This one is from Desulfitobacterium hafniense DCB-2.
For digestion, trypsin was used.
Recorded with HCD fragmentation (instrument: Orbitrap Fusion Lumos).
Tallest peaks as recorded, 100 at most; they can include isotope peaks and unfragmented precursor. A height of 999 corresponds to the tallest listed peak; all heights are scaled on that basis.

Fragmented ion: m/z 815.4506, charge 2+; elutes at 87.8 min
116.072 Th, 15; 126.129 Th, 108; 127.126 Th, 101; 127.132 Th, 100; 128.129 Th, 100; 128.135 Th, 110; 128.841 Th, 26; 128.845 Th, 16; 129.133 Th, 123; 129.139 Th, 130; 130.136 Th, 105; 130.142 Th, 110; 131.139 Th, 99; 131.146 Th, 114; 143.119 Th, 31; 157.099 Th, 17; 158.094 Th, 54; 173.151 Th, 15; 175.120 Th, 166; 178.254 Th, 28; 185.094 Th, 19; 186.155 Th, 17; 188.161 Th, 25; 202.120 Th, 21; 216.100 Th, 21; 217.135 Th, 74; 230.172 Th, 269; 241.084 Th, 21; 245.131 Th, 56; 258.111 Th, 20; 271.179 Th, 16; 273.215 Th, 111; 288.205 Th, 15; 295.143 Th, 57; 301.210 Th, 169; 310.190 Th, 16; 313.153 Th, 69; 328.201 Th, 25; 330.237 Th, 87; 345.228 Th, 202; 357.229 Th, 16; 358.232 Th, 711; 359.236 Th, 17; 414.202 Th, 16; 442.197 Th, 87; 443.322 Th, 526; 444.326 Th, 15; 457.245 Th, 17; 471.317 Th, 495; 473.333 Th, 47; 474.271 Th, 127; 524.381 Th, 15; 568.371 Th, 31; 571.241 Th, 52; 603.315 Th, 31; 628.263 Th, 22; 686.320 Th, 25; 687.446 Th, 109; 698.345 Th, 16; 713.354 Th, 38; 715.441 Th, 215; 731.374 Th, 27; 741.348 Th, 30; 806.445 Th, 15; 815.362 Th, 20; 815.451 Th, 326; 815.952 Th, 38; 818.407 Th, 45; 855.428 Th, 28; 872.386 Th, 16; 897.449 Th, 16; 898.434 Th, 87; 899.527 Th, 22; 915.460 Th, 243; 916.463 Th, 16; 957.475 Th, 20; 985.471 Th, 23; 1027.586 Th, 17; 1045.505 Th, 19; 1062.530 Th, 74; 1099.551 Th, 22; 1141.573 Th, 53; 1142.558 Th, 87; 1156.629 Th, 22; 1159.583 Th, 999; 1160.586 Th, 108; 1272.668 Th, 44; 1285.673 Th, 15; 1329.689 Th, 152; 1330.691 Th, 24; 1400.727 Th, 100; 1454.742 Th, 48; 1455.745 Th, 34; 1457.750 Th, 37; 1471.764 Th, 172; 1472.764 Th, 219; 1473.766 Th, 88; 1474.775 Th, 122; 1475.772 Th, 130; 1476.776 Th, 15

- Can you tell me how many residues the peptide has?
  13 residues.

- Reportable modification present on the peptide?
  Yes - a TMT 6/10/11-plex tag on the N-terminus.

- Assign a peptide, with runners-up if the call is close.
  [+229.1629]-AGIPFPSQEEGLR
Probability correct: 0.99
Also possible: none in contention

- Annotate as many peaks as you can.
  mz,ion
126.129,tag reporter
127.126,tag reporter
127.132,tag reporter
128.129,tag reporter
128.135,tag reporter
129.133,tag reporter
129.139,tag reporter
130.136,tag reporter
130.142,tag reporter
131.139,tag reporter
131.146,tag reporter
157.099,int(PS-28)
158.094,y1-17
175.120,y1
185.094,int(PS)
216.100,int(SQ)
217.135,int(PF-28)
230.172,intact tag
245.131,int(PF)
258.111,int(QE)
271.179,y2-17
273.215,a1
288.205,y2
295.143,int(PSQ-18)
301.210,b1
313.153,int(PSQ)
328.201,y3-17
330.237,a2
345.228,y3
358.232,b2
359.236,b2 isotope
442.197,int(PSQE)
443.322,a3
444.326,a3 isotope
457.245,y4-17
471.317,b3
474.271,y4
568.371,b4
571.241,int(PSQEE)
603.315,y5
628.263,int(PSQEEG)
686.320,int(PFPSQE)
687.446,a5
715.441,b5
731.374,y6
806.445,parent-18^2+
815.451,parent^2+
815.952,parent^2+ isotope
818.407,y7
897.449,y8-18
898.434,y8-17
899.527,b7
915.460,y8
916.463,y8 isotope
1027.586,b8
1045.505,y9-17
1062.530,y9
1141.573,y10-18
1142.558,y10-17
1156.629,b9
1159.583,y10
1160.586,y10 isotope
1272.668,y11
1285.673,b10
1329.689,y12
1330.691,y12 isotope

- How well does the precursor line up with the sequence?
  The theoretical value, m/z 815.4435, yields a relative error of +8.7 ppm.

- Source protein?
  NADPH-dependent FMN reductase (Dhaf_2588, B8FVA6), residues 193 to 205.

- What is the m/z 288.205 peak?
  m/z 288.205 is assigned as y2, that is, the last 2 residues (LR), charge 1+.